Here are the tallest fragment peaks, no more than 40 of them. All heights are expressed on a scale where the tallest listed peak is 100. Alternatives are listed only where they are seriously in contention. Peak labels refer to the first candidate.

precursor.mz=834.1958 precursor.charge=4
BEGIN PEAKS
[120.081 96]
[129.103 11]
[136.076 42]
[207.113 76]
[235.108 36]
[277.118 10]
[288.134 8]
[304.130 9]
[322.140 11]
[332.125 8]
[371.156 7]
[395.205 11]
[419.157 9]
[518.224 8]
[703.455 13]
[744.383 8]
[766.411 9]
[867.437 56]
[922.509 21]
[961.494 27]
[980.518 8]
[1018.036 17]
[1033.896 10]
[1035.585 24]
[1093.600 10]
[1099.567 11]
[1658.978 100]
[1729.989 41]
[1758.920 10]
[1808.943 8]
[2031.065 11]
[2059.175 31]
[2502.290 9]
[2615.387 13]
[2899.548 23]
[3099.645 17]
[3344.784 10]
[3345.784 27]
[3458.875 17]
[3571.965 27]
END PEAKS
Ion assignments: [(120.081, "Imm-F"), (207.113, "a2"), (867.437, "y7"), (136.076, "Imm-Y"), (235.108, "b2"), (961.494, "b9"), (2899.548, "y25"), (3099.645, "y27"), (2615.387, "y22"), (2031.065, "y17"), (322.140, "b3"), (395.205, "y3"), (1033.896, "y27+++"), (1093.600, "y9"), (304.130, "b3-H2O"), (2502.290, "y21"), (980.518, "y8")]
Sequence: AYSLGQVIEDVKPFIHQESVIIPFLN[Deamidated]GYR, 0.85
Chemical formula: C156H237N37O44; Error: +2.9 ppm; Intensity explained: 52%; Bonds covered: 11 of 28; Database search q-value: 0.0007; Protein: Uncharacterized oxidoreductase YkpB (ykpB, O31717); Measured neutral mass: 3332.754 Da; Stretches of unproven order: A1-Y2, G5-V7, D10-K12, P13-V20, P23-N26, G27-R29

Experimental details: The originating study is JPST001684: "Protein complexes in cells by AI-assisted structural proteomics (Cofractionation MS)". Taxon: Bacillus subtilis subsp. subtilis str. 168. The sample: strain: 168. The digest was prepared with trypsin. MS instrument: Q Exactive.